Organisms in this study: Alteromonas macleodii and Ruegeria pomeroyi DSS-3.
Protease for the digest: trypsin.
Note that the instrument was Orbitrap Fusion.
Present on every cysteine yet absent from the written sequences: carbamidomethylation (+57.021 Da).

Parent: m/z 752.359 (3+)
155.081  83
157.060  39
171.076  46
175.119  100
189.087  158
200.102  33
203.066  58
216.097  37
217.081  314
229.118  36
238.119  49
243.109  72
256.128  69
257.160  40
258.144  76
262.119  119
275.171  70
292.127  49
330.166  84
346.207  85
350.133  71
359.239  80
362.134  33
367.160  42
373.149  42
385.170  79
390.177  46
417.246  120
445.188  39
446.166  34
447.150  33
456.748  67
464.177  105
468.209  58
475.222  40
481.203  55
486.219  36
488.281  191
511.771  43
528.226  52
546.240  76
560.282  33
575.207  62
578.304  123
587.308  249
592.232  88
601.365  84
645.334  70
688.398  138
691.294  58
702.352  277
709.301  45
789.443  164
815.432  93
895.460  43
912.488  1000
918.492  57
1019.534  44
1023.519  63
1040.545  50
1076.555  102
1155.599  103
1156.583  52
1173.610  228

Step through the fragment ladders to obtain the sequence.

A neutral mass of 2254.055 Da follows from the precursor at m/z 752.359 with charge 3+.

y series from the C-terminal end, starting value H2O + H+ (19.018):
y2 275.171: +256.153 = a gap (could be K + Q, in either order)
y3 346.207: +71.036 = A
y4 417.246: +71.039 = A
y5 488.281: +71.035 = A
y6 601.365: +113.084 = L/I
y7 688.398: +87.033 = S
y8 789.443: +101.045 = T
y9 918.492: +129.049 = E
y10 1019.534: +101.042 = T
y11 1076.555: +57.021 = G
y12 1173.610: +97.055 = P
From the last y ion to the whole peptide (MH+): 1081.45 = unidentified residues

The b ladder begins at 1.007 (a proton) and is read from the N-terminus:
b2 217.081: +216.074 = a gap (could be D + T, or E + S, in either order)
b3 330.166: +113.085 = L/I
b4 445.188: +115.022 = D
b5 546.240: +101.052 = T
b6 709.301: +163.061 = Y

Across the two ladders, b 709.301 to the complement of y 1173.610: 373.16 = unidentified residues

Partial sequence: {216.074}LDTY{373.16}PGTETSLAAA{256.153}. L = Leu or Ile.

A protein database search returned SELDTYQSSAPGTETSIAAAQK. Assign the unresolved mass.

- SE: calculated 216.075, observed 216.074
- QSSA: calculated 373.160, observed 373.16
- QK: calculated 256.154, observed 256.153
Calculated mass 2254.060 Da; observed 2254.055 Da.

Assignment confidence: 99%
Fragment assignments:
| m/z | ion |
|---|---|
| 275.17 | y2 |
| 346.21 | y3 |
| 417.25 | y4 |
| 488.28 | y5 |
| 601.37 | y6 |
| 688.40 | y7 |
| 789.44 | y8 |
| 918.49 | y9 |
| 1019.53 | y10 |
| 1076.56 | y11 |
| 1173.61 | y12 |
| 587.31 | y12 2+ |
| 217.08 | b2 |
| 330.17 | b3 |
| 445.19 | b4 |
| 546.24 | b5 |
| 709.30 | b6 |
| 257.16 | y2-H2O |
| 258.14 | y2-NH3 |
| 1155.60 | y12-H2O |
| 1156.58 | y12-NH3 |
| 578.30 | y12-H2O 2+ |
| 528.23 | b5-H2O |
| 691.29 | b6-H2O |
| 189.09 | a2 |
| 155.08 | int PG |
| 200.10 | int AQ |
| 216.10 | int QS |
| 229.12 | int LD |
| 238.12 | int SAP-H2O |
| 256.13 | int SAP |
| 292.13 | int YQ |
| 385.17 | int PGTE |
| 486.22 | int PGTET |